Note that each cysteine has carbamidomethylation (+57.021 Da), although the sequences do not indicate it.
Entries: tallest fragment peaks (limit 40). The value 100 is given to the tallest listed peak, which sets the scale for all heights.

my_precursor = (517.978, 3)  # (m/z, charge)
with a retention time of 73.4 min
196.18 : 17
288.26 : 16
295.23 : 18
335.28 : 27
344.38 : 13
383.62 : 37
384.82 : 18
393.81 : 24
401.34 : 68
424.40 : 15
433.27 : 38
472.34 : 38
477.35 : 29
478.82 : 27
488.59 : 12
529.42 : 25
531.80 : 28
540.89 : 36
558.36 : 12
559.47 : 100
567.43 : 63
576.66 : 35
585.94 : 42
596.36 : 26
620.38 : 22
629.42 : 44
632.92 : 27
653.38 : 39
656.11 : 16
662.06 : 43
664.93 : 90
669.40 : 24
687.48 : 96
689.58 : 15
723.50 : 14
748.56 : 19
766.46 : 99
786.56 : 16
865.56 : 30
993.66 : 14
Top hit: no confident match

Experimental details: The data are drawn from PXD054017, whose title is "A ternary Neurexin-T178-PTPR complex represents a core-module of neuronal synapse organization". The study's record names Mus musculus and Rattus norvegicus. Protein digestion was performed with trypsin. Fragmentation was carried out by CID. Fragment m/z values are accurate only to about 0.5.